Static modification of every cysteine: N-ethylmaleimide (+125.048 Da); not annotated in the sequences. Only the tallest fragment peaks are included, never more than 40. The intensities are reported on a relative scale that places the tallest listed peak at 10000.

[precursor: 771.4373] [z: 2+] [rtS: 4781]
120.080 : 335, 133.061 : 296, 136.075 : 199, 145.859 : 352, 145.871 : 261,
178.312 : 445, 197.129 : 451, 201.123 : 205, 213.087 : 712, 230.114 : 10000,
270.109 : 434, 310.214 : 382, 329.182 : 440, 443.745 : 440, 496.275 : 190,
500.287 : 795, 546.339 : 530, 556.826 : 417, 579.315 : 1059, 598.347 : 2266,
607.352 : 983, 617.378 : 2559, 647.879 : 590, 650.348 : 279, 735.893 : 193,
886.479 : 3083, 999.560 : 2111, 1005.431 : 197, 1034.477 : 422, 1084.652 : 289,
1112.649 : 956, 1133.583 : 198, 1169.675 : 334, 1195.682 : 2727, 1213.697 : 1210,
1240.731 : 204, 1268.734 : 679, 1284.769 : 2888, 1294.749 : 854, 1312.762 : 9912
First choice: RYILAPGDILTVPN - confident, 99%
Formula: C71H116N18O20
Error: -0.8 ppm
Bond coverage: 8 of 13
From protein: Large ribosomal subunit protein bL21m (FGENESH: predicted gene_16.161, A0A0K3CNU6)
Cleavage: one end was not made by the enzyme
Residues the ladder does not order: R1-L4, P6-D8
Peaks accounted for: {"133.061": "y1", "230.114": "y2", "329.182": "y3", "546.339": "b4", "617.378": "b5", "886.479": "b8", "443.745": "b8²⁺", "999.560": "b9", "500.287": "b9²⁺", "1112.649": "b10", "556.826": "b10²⁺", "1213.697": "b11", "607.352": "b11²⁺", "1312.762": "b12", "213.087": "y2-NH3", "1195.682": "b11-H2O", "598.347": "b11-H2O²⁺", "1294.749": "b12-H2O", "647.879": "b12-H2O²⁺", "1084.652": "a10", "1284.769": "a12", "197.129": "internal-VP", "201.123": "internal-TV", "270.109": "internal-PGD", "496.275": "internal-PGDIL", "136.075": "imm(Y)"}

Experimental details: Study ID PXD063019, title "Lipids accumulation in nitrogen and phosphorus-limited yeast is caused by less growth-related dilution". Species in the dataset: Yarrowia lipolytica and Rhodotorula toruloides. Experimental condition: strain: IFO0880; material: cells; method: label-free data-dependent acquisition, Orbitrap Fusion Lumos. The digestion used trypsin. The experiment used HCD for fragmentation.